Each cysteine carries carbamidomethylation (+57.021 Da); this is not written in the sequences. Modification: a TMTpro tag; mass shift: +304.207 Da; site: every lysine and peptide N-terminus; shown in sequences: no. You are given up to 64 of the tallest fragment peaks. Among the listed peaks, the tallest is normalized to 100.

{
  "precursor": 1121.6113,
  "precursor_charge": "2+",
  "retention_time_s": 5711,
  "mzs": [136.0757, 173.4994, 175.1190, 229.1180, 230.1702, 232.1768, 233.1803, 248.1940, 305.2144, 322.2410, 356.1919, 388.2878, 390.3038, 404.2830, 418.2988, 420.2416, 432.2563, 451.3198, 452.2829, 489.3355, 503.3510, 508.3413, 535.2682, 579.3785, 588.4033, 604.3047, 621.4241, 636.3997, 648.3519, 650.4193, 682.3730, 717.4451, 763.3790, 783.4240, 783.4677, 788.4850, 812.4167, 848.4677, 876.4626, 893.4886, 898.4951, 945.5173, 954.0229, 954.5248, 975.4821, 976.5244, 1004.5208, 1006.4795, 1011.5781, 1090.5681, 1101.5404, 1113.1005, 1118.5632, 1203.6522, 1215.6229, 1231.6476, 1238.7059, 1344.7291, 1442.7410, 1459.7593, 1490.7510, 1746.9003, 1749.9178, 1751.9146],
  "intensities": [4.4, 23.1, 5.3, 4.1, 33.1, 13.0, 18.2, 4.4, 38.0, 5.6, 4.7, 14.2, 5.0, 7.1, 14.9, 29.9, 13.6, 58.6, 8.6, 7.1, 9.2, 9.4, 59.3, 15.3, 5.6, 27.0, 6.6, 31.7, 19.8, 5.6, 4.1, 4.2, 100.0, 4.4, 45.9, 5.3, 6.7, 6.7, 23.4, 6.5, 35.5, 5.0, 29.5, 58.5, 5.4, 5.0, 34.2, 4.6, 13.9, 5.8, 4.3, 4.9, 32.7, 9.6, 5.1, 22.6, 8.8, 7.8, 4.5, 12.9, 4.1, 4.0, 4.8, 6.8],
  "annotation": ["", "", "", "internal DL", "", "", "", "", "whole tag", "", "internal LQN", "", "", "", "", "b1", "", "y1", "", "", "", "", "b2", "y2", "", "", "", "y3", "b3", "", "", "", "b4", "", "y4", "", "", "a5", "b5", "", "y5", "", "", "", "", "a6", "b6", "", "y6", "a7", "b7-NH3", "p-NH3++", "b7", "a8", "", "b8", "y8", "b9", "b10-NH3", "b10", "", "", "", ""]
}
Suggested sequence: DDLDLQNLIDFGQK (secure)
Chemical formula: C87[13C]14H162N20[15N]4O32; Monoisotopic mass: 2241.2138 Da; Precursor error: -2.6 ppm; Cleavages seen: 13 of 13; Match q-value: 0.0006; From protein: Tetraspanin (Tspan33, A6IEE5); Residues whose order the peaks leave open: none

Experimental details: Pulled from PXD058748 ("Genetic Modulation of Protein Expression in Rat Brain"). Sample: Rattus norvegicus. Recorded for this sample: material: whole brain. The protease here was trypsin. Instrument: Orbitrap Fusion, HCD.